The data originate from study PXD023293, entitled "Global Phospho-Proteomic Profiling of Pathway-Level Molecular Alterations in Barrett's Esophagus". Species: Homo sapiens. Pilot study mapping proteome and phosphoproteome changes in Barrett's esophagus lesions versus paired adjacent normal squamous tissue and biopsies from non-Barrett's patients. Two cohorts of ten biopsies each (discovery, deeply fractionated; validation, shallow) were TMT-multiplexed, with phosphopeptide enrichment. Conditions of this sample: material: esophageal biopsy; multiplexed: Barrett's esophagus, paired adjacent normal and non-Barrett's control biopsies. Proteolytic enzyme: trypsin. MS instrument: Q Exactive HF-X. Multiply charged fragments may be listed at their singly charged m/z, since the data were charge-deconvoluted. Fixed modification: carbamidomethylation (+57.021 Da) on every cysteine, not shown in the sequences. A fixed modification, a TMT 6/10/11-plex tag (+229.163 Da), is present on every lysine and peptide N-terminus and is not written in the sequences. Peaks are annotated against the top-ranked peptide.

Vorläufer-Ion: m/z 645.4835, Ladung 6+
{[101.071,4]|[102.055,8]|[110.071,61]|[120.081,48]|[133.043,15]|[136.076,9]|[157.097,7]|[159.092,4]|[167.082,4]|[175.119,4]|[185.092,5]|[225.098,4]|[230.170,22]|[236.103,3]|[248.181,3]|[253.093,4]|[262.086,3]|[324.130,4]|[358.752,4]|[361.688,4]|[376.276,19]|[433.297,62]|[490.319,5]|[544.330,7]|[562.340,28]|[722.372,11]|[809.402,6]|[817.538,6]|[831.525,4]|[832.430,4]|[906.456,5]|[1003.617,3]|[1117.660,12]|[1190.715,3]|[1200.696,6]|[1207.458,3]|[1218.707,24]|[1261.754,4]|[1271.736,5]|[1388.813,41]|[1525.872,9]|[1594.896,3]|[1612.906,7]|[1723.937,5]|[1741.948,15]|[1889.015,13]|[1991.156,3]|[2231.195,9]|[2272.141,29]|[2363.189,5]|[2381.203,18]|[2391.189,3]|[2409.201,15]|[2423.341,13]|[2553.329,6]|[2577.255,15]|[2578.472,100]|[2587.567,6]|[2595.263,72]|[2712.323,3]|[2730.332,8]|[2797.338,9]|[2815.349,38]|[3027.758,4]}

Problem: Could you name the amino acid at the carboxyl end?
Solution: Lysine, written K.

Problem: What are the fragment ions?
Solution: 102.06 imm(E), 110.07 imm(H), 120.08 imm(F), 133.04 imm(C(cam)), 136.08 imm(Y), 157.10 int(PS-CO), 159.09 imm(W), 167.08 int(PS-H2O), 185.09 int(PS), 225.10 int(HS), 230.17 tag ion, 253.09 int(HD), 324.13 int(DHA), 361.69 y4++, 376.28 y1, 433.30 y2, 544.33 y3-H2O, 562.34 y3, 722.37 y4, 809.40 y5, 817.54 b3, 906.46 y6, 1003.62 b4, 1117.66 b5, 1190.72 a6, 1200.70 b6-H2O, 1218.71 b6, 1271.74 b7-H2O, 1388.81 b8, 1525.87 b9, 1594.90 b10-H2O, 1612.91 b10, 1723.94 b11-H2O, 1741.95 b11, 1889.02 b12, 2272.14 b15, 2381.20 a16, 2391.19 b16-H2O, 2409.20 b16, 2577.26 b18-H2O, 2595.26 b18, 2797.34 b20-H2O, 2815.35 b20

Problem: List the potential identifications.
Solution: KVMWNTAVHSEFMHDHADYGFPSCEGK (confidence 0.99)